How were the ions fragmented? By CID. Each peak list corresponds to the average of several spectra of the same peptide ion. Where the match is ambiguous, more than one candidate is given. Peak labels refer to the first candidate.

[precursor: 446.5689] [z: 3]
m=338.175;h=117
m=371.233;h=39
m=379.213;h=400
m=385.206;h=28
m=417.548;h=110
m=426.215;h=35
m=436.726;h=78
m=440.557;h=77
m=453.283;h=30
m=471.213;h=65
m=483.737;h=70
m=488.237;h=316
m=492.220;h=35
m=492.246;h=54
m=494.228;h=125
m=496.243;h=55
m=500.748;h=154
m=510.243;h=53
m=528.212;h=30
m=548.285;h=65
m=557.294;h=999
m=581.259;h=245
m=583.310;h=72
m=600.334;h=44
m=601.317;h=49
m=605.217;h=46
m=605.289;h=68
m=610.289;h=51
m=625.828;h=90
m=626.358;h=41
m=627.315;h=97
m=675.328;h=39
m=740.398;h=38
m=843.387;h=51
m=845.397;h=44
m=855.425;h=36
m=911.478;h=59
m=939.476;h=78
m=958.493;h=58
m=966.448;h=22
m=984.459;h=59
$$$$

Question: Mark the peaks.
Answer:
m/z 488.237: y4
m/z 379.213: y6(2+)
m/z 436.726: y7(2+)
m/z 500.748: y8(2+)
m/z 557.294: y9(2+)
m/z 625.828: y10(2+)
m/z 417.548: y10(3+)
m/z 338.175: b3
m/z 581.259: b5
m/z 471.213: y4-NH3
m/z 627.315: y5-NH3
m/z 740.398: y6-NH3
m/z 855.425: y7-NH3
m/z 492.246: y8-NH3(2+)
m/z 548.285: y9-H2O(2+)
m/z 440.557: precursor-H2O(3+)
m/z 494.228: internal HLQD

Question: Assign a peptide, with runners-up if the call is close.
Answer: {"SHLQDIRPSER": 0.99}